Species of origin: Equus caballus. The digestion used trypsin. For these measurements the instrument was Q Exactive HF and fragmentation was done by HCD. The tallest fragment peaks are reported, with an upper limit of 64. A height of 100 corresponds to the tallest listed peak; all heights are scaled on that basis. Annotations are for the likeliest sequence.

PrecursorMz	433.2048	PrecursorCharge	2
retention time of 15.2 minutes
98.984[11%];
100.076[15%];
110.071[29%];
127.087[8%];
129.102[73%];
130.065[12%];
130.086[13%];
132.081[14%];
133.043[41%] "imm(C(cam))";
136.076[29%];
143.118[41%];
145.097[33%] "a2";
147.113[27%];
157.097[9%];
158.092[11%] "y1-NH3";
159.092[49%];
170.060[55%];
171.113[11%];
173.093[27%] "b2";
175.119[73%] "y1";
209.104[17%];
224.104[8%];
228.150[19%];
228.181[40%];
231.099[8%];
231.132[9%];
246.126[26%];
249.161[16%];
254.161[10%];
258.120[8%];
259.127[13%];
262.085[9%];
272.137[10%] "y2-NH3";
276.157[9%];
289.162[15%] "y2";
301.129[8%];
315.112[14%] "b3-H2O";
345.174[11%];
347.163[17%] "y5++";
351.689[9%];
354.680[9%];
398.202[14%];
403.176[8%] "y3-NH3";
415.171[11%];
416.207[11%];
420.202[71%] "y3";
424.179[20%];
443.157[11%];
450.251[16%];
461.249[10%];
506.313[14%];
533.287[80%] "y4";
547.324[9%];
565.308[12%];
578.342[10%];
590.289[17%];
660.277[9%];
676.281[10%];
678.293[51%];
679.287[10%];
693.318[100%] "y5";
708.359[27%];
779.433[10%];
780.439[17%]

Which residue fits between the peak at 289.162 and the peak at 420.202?
A gap of 131.040 fits methionine (M), residue mass 131.040.

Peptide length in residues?
Its length is 7 residues.

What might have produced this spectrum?
ATC(+57.02)IMNR (0.99)

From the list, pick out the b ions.
b2.

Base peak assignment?
The peak at m/z 693.318 is y5: the last 5 residues (CIMNR), charge 1+.

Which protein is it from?
ADAM metallopeptidase domain 18 (ADAM18, A0A9L0SY00), residues 340 to 346.